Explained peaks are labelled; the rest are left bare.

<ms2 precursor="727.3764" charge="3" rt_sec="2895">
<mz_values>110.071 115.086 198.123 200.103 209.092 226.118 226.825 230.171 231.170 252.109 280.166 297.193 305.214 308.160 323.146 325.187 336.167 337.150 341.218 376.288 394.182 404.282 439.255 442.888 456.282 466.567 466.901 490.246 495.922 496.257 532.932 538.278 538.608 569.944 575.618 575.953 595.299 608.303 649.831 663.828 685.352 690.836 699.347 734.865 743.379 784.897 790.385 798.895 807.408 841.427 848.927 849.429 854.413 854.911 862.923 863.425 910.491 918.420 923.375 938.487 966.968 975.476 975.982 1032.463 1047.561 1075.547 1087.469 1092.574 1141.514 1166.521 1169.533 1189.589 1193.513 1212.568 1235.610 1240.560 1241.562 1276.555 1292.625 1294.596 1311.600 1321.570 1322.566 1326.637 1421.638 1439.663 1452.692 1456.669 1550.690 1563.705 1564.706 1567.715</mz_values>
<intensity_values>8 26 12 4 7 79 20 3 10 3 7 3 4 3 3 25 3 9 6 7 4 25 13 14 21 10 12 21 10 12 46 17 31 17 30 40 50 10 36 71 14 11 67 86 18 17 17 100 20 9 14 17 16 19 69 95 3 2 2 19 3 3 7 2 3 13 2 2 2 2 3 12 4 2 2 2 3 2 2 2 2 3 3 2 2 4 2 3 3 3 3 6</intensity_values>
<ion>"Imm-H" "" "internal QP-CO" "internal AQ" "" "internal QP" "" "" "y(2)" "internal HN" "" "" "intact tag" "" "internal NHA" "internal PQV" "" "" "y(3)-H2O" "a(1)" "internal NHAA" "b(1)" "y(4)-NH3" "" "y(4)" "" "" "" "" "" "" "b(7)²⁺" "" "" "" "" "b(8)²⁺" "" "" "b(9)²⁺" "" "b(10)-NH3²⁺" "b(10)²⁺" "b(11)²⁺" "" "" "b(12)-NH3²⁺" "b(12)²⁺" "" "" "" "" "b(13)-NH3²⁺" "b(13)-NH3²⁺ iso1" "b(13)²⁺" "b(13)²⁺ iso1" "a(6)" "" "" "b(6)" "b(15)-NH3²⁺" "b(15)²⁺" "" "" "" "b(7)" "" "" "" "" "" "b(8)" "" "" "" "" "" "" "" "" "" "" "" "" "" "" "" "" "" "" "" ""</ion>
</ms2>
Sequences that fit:
1) (tmtpro)-VYAGNEHNHAAQQPQVL: confident, 99%
Chemical formula: C89[13C]7H147N27[15N]2O29
Calculated monoisotopic mass: 2179.1095 Da
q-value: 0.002
Neutral mass: 2179.107 Da
Order not fixed by the main ion series: Y2-E6, P14-Q15, V16-L17

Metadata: Protease used: trypsin. Which instrument? Orbitrap Fusion Lumos.